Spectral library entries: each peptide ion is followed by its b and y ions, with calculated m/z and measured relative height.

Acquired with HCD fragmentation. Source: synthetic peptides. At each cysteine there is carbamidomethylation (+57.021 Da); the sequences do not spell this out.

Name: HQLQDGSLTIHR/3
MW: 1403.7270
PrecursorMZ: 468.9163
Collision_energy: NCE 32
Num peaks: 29
156.593 30 y2^2
175.119 340 y1
213.135 60 y3^2
254.137 90 b4^2
263.658 110 y4^2
266.125 340 b2
311.651 70 b5^2
312.178 350 y2
320.200 40 y5^2
340.162 40 b6^2
363.716 20 y6^2
379.209 220 b3
383.678 30 b7^2
392.227 20 y7^2
425.262 410 y3
440.220 10 b8^2
490.743 20 b9^2
507.267 160 b4
526.310 999 y4
570.312 10 y10^2
622.294 90 b5
639.394 260 y5
679.316 140 b6
726.426 110 y6
766.348 190 b7
783.447 110 y7
879.432 30 b8
898.474 90 y8
1026.533 10 y9

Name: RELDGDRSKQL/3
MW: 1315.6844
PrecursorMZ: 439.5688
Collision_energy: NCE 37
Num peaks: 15
132.102 190 y1
260.160 10 y2
286.151 260 b2
399.235 190 b3
421.709 230 b7^2
465.225 200 b8^2
514.262 649 b4
516.278 20 y9^2
529.273 999 b9^2
571.283 130 b5
580.799 20 y10^2
593.302 100 b10^2
686.310 220 b6
918.464 10 y8
929.444 10 b8

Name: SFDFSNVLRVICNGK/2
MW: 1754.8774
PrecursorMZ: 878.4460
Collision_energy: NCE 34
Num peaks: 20
147.113 639 y1
204.134 420 y2
235.108 440 b2
318.177 410 y3
350.135 999 b3
478.208 669 y4
591.292 190 y5
703.882 280 y12^2
761.396 220 y13^2
846.461 230 y7
959.545 509 y8
1058.614 200 y9
1066.532 470 b9
1165.600 250 b10
1172.657 250 y10
1259.689 709 y11
1278.684 300 b11
1406.757 140 y12
1521.784 270 y13
1552.758 180 b13

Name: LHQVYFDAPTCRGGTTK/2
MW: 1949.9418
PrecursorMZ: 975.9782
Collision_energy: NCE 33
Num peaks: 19
251.150 999 b2
379.209 869 b3
478.277 270 b4
524.764 40 y10^2
641.341 140 b5
737.343 30 y13^2
779.383 30 y7
788.409 40 b6
850.907 170 y15^2
903.436 140 b7
919.436 240 y16^2
974.473 70 b8
977.483 360 y9
1048.520 629 y10
1163.547 280 y11
1310.616 330 y12
1473.679 360 y13
1572.748 220 y14
1700.806 100 y15

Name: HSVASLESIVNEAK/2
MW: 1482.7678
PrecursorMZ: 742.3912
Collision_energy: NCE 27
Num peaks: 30
147.113 110 y1
218.150 240 y2
225.098 999 b2
324.167 290 b3
347.193 60 y3
395.204 260 b4
461.235 210 y4
462.743 20 b9^2
482.236 100 b5
512.277 50 b10^2
560.304 170 y5
569.299 30 b11^2
595.320 90 b6
633.820 100 b12^2
669.338 10 b13^2
673.388 60 y6
724.362 230 b7
760.420 200 y7
811.394 90 b8
889.463 230 y8
924.479 100 b9
1002.547 150 y9
1023.547 140 b10
1089.579 310 y10
1137.590 40 b11
1160.616 460 y11
1259.684 490 y12
1266.632 110 b12
1337.670 60 b13
1346.716 370 y13

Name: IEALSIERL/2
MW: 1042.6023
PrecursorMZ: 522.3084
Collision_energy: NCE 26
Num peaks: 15
132.102 30 y1
243.134 569 b2
288.203 30 y2
314.171 330 b3
417.246 80 y3
427.255 40 b4
456.761 20 b8^2
465.766 10 y8^2
514.287 20 b5
530.330 110 y4
617.362 569 y5
730.446 280 y6
801.483 999 y7
912.515 40 b8
930.525 240 y8

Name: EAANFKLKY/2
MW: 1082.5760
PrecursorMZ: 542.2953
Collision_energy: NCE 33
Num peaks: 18
182.081 999 y1
201.087 579 b2
272.124 110 b3
310.176 719 y2
386.167 90 b4
406.737 120 y6^2
423.260 280 y3
442.255 300 y7^2
451.758 150 b8^2
477.774 220 y8^2
551.355 440 y4
661.330 60 b6
698.424 549 y5
774.414 220 b7
812.466 320 y6
883.504 509 y7
902.509 190 b8
954.541 100 y8

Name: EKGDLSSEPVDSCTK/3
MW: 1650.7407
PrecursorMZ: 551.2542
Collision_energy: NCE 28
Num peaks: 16
248.160 20 y2
258.145 10 b2
403.689 999 y7^2
408.191 30 y3
423.696 20 b8^2
430.193 20 b4
472.222 20 b9^2
495.223 100 y4
543.277 30 b5
610.250 410 y5
630.309 50 b6
709.319 190 y6
717.341 90 b7
806.371 739 y7
846.384 210 b8
935.414 20 y8

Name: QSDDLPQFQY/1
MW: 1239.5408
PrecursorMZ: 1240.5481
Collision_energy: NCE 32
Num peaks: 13
216.098 50 b2
310.140 110 y2
331.125 50 b3
446.152 290 b4
457.208 340 y3
559.236 200 b5
585.267 60 y4
656.289 40 b6
682.320 999 y5
784.347 30 b7
795.404 40 y6
931.416 50 b8
1059.474 20 b9

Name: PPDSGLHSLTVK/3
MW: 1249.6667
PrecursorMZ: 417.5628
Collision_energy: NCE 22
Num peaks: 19
147.113 120 y1
246.181 20 y2
310.140 40 b3
342.706 110 y6^2
347.229 20 y3
352.672 170 b7^2
396.188 80 b8^2
452.730 50 b9^2
454.193 40 b5
460.313 30 y4
471.274 130 y9^2
503.254 170 b10^2
528.788 70 y10^2
547.345 190 y5
552.788 40 b11^2
567.277 130 b6
577.314 999 y11^2
684.404 40 y6
941.541 20 y9

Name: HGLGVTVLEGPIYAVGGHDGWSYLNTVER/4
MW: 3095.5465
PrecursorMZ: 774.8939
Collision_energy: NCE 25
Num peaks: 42
175.119 43 y1
304.162 22 y2
332.692 217 b7^2
389.235 391 b8^2
403.230 87 y3
447.738 43 y7^2
453.756 217 b9^2
464.262 152 b5
482.267 195 b10^2
491.254 22 y8^2
504.278 43 y4
530.793 43 b11^2
565.309 326 b6
587.335 109 b12^2
618.321 391 y5
664.378 934 b7
668.867 87 b13^2
704.385 65 b14^2
712.017 500 y19^3
731.024 130 y20^3
731.405 304 y6
767.358 43 y13^2
777.462 456 b8
795.868 348 y14^2
811.733 109 y22^3
845.403 456 y15^2
880.921 543 y16^2
894.468 130 y7
906.504 391 b9
962.453 956 y17^2
963.526 739 b10
965.495 87 b20^2
981.500 239 y8
1018.995 109 y18^2
1058.534 109 b21^2
1067.521 999 y19^2
1096.032 977 y20^2
1160.553 543 y21^2
1173.663 130 b12
1183.582 130 b23^2
1217.095 195 y22^2
1224.601 43 y10

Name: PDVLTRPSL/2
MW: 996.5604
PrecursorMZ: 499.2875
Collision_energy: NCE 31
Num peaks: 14
132.102 20 y1
213.087 939 b2
219.134 20 y2
312.155 380 b3
316.187 110 y3
341.698 20 b6^2
425.239 40 b4
433.740 10 b8^2
472.288 80 y4
573.336 619 y5
682.388 60 b6
686.420 809 y6
785.488 729 y7
900.515 999 y8

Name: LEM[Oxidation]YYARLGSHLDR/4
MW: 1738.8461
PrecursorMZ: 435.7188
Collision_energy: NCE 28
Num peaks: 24
175.119 160 y1
243.134 220 b2
270.648 100 y4^2
290.146 60 y2
314.164 40 y5^2
342.193 50 y9^3
342.675 20 y6^2
390.169 30 b3
396.548 130 y10^3
399.217 20 y7^2
403.230 210 y3
446.548 10 b11^3
450.902 350 y11^3
477.267 80 y8^2
499.914 519 y12^3
512.786 579 y9^2
540.289 50 y4
542.928 180 y13^3
594.318 899 y10^2
627.321 40 y5
675.849 999 y11^2
684.342 50 y6
749.367 30 y12^2
797.426 20 y7

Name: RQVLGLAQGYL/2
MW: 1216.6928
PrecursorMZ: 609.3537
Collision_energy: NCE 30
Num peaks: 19
132.102 120 y1
285.167 20 b2
295.165 270 y2
334.216 80 b6^2
352.187 70 y3
369.735 270 b7^2
384.235 100 b3
433.764 90 b8^2
462.275 509 b9^2
480.245 70 y4
497.319 190 b4
551.282 30 y5
554.341 140 b5
667.425 539 b6
738.462 509 b7
834.472 10 y8
866.521 450 b8
923.542 999 b9
1086.605 100 b10